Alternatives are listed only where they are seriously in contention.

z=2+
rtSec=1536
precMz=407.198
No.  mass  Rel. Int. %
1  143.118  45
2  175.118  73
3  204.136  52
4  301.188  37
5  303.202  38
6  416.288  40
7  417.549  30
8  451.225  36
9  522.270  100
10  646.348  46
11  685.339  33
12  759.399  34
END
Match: AGYAFER 99%
Formula: C37H52N10O11
Theoretical neutral mass: 812.3817 Da
Share of listed intensity explained: 43%
Backbone bonds with an ion: 4 of 6
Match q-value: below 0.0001
Species: Mycobacterium tuberculosis
Precursor neutral mass: 812.381 Da
Residues whose order the peaks leave open: A1-G2, F5-E6
Matched peaks: 175.118: y_1, 451.225: y_3, 522.270: y_4, 685.339: y_5

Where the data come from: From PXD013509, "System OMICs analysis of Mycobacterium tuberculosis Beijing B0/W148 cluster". The material is from Mycobacterium tuberculosis. Sample details: material: cells; medium: Middlebrook 7H9 with OADC; extract: whole-cell lysate, in-gel trypsin digest. Enzyme: trypsin. Acquired on Q Exactive.